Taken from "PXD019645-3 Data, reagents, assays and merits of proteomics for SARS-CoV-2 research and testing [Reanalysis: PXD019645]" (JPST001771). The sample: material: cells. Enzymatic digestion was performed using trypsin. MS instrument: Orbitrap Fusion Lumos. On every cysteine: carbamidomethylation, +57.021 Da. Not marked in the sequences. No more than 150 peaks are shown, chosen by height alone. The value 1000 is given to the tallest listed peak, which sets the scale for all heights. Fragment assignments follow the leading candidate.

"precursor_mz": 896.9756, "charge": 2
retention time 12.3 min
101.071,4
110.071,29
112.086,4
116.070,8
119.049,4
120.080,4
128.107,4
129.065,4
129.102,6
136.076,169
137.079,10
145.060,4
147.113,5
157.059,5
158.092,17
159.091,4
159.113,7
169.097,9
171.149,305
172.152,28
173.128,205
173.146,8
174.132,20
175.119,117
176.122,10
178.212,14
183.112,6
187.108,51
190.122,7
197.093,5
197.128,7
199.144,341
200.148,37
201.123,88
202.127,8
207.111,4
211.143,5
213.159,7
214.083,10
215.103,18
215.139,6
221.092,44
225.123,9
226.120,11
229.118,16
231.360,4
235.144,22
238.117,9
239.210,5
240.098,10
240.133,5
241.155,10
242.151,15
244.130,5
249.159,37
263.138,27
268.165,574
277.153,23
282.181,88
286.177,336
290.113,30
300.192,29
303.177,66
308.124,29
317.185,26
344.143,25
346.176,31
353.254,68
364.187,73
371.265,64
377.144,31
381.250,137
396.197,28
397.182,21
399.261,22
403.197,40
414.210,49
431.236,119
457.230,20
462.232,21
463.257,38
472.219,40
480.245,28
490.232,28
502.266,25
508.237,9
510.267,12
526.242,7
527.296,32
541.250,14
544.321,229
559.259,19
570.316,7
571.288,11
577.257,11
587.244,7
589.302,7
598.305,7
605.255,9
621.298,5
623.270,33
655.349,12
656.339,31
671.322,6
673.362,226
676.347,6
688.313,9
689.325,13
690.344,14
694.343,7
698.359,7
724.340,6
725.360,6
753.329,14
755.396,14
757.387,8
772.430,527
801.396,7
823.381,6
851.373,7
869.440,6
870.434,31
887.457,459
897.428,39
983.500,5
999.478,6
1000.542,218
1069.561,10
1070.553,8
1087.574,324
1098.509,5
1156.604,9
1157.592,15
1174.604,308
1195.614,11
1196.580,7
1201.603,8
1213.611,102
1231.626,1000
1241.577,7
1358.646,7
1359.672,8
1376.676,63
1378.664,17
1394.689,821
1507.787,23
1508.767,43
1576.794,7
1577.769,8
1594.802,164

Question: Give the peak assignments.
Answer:
- immonium Q, 101.071
- immonium R-NH3, 112.086
- immonium Y, 136.076
- immonium Y isotope, 137.079
- GS internal, 145.060
- y1-NH3, 158.092
- VS-CO internal, 159.113
- VS-H2O internal, 169.097
- a2, 171.149
- a2 isotope, 172.152
- SI-CO internal, 173.128
- SI-CO internal isotope, 174.132
- y1, 175.119
- y1 isotope, 176.122
- SI-H2O internal, 183.112
- VS internal, 187.108
- b2, 199.144
- b2 isotope, 200.148
- SI internal, 201.123
- SI internal isotope, 202.127
- DV internal, 215.103
- YG internal, 221.092
- ID internal, 229.118
- LQ internal, 242.151
- IY-CO internal, 249.159
- b3-H2O, 268.165
- IY internal, 277.153
- VSI-H2O internal, 282.181
- b3, 286.177
- YGS-H2O internal, 290.113
- VSI internal, 300.192
- y2, 303.177
- YGS internal, 308.124
- DVE internal, 344.143
- SIY-H2O internal, 346.176
- SIY internal, 364.187
- a4, 371.265
- b4-H2O, 381.250
- b4, 399.261
- y3-NH3, 414.210
- y3, 431.236
- IDVE internal, 457.230
- VSIY internal, 463.257
- y4-NH3, 527.296
- y4, 544.321
- y5-H2O, 655.349
- y5-NH3, 656.339
- y5, 673.362
- y6, 772.430
- y7-H2O, 869.440
- y7-NH3, 870.434
- y7, 887.457
- y8, 1000.542
- y9-H2O, 1069.561
- y9, 1087.574
- y10-H2O, 1156.604
- y10, 1174.604
- y11-H2O, 1213.611
- y11, 1231.626
- y12-H2O, 1376.676
- y12, 1394.689
- y13, 1507.787
- y14-H2O, 1576.794
- y14-NH3, 1577.769
- y14, 1594.802

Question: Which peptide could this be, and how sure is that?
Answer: VVSIYGSSIDVELQQR (0.99)

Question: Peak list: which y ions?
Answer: y1, y2, y3, y4, y5, y6, y7, y8, y9, y10, y11, y12, y13 and y14.